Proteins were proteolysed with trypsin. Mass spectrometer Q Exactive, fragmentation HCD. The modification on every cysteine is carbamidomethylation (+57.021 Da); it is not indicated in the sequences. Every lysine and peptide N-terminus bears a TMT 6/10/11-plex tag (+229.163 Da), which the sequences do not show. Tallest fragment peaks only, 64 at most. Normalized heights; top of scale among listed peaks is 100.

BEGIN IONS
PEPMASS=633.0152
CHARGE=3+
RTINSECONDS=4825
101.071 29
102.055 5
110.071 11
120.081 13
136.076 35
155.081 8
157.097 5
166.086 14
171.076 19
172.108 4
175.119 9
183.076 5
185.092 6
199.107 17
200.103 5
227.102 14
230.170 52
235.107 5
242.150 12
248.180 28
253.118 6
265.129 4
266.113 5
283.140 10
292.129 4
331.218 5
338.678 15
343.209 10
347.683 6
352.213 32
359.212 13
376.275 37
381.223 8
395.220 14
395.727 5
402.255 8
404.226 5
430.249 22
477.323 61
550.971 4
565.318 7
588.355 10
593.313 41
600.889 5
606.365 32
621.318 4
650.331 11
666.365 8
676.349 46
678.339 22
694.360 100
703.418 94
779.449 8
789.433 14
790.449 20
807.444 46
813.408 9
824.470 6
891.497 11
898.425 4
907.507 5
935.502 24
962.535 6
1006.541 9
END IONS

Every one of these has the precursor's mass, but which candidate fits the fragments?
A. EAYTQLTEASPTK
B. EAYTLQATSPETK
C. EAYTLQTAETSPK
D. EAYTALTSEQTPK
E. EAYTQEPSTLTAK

Best fit: B
The counts of b and y ions that match are 8 for A, 16 for B, 10 for C, 5 for D and 5 for E.

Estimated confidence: very strong, 99%
Fragment annotation:
376.275	y1
477.323	y2
606.365	y3
703.418	y4
352.213	y4++
790.449	y5
395.727	y5++
891.497	y6
962.535	y7
359.212	b1
430.249	b2
593.313	b3
694.360	b4
807.444	b5
935.502	b6
1006.541	b7
588.355	y3-H2O
343.209	y4-H2O++
676.349	b4-H2O
789.433	b5-H2O
331.218	a1
402.255	a2
565.318	a3
666.365	a4
779.449	a5
907.507	a6
157.097	int. SP-CO
172.108	int. QA-CO
185.092	int. SP
199.107	int. PE-CO
200.103	int. QA
227.102	int. PE
235.107	int. AY
242.150	int. LQ
101.071	immonium Q
102.055	immonium E
136.076	immonium Y
230.170	whole tag